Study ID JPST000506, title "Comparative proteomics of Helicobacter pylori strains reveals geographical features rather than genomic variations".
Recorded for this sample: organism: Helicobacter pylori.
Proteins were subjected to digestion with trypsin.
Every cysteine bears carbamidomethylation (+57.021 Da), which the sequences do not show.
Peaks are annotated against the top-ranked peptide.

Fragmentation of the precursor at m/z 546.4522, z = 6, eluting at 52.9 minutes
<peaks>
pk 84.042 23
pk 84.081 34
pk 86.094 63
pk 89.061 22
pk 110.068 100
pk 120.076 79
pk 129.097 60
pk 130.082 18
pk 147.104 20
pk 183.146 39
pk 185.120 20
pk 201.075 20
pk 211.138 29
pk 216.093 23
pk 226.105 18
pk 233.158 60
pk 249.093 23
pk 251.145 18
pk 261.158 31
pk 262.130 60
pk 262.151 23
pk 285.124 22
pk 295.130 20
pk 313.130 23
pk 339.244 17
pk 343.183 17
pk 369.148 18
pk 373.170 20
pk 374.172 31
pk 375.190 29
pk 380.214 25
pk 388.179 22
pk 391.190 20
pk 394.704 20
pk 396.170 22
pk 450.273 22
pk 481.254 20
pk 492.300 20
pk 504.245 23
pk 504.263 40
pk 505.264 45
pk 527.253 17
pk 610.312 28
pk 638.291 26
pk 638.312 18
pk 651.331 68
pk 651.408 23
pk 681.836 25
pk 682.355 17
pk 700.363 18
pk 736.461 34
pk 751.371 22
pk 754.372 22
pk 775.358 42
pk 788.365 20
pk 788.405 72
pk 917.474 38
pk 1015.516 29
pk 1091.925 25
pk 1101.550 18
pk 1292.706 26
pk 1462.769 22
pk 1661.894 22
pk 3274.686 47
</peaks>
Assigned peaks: 504.263 y4; 651.331 y5 +F; 394.704 y6^2 +H; 1015.516 y8 +VQ; 681.836 y11^2 +AEF; 1661.894 b16; 373.170 y3-H2O; 183.146 a2; 504.245 internal EFVQ; 84.081 Imm-K-NH3; 86.094 Imm-L/I
Sequences that fit:
- PLKPSQIFIGSDHAGLHLAEFVQHFLEDK	fairly high, 90%
Formula: C152H229N39O42
Monoisotopic mass: 3272.6982 Da
Precursor mass error: -8.8 ppm
Matched intensity: 20%
Backbone bonds with an ion: 6 of 28
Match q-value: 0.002
From protein: Ribose 5-phosphate isomerase B (rpiB, A0AAE7AQV7)
Taxon: Helicobacter pylori
Observed mass: 3272.670 Da
Order not shown by the fragments: P1-L16, H17-L18, A19-F21, V22-Q23, L26-K29